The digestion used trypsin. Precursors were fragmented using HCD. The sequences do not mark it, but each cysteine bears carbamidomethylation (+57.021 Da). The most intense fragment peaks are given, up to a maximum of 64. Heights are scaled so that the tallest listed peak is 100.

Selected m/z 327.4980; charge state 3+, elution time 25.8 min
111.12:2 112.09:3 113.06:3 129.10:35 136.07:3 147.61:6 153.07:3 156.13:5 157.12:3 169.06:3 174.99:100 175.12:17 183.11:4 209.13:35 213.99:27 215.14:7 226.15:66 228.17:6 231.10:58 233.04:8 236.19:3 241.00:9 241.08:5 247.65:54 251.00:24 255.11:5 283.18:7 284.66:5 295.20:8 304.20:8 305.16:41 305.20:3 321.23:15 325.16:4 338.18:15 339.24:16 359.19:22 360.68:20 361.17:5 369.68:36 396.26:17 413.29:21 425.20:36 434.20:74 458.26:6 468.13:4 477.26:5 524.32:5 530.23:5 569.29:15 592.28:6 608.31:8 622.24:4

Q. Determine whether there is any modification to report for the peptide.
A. Nope.

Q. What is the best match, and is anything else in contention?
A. LEEDRYR 99%

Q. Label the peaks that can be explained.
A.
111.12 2 ?
112.09 3 Imm-R-NH3
113.06 3 ?
129.10 35 ?
136.07 3 Imm-Y
147.61 6 ?
153.07 3 ?
156.13 5 ?
157.12 3 ?
169.06 3 ?
174.99 100 ?
175.12 17 y1
183.11 4 ?
209.13 35 ?
213.99 27 ?
215.14 7 a2
226.15 66 ?
228.17 6 ?
231.10 58 ?
233.04 8 ?
236.19 3 ?
241.00 9 ?
241.08 5 ?
247.65 54 y3(2+)
251.00 24 ?
255.11 5 ?
283.18 7 ?
284.66 5 ?
295.20 8 ?
304.20 8 ?
305.16 41 y4(2+)
305.20 3 ?
321.23 15 ?
325.16 4 ?
338.18 15 y2
339.24 16 ?
359.19 22 ?
360.68 20 y5-H2O(2+)
361.17 5 ?
369.68 36 y5(2+)
396.26 17 ?
413.29 21 ?
425.20 36 y6-H2O(2+)
434.20 74 y6(2+)
458.26 6 ?
468.13 4 ?
477.26 5 y3-NH3
524.32 5 ?
530.23 5 ?
569.29 15 ?
592.28 6 y4-NH3
608.31 8 ?
622.24 4 ?

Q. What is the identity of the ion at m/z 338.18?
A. The peak at m/z 338.18 is y2: the last 2 residues (YR), charge 1+.

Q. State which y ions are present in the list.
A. y1, y2, y3, y4, y5 and y6.

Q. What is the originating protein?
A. Centrosome and spindle pole-associated protein 1 (CSPP1, Q1MSJ5), residues 256 to 262.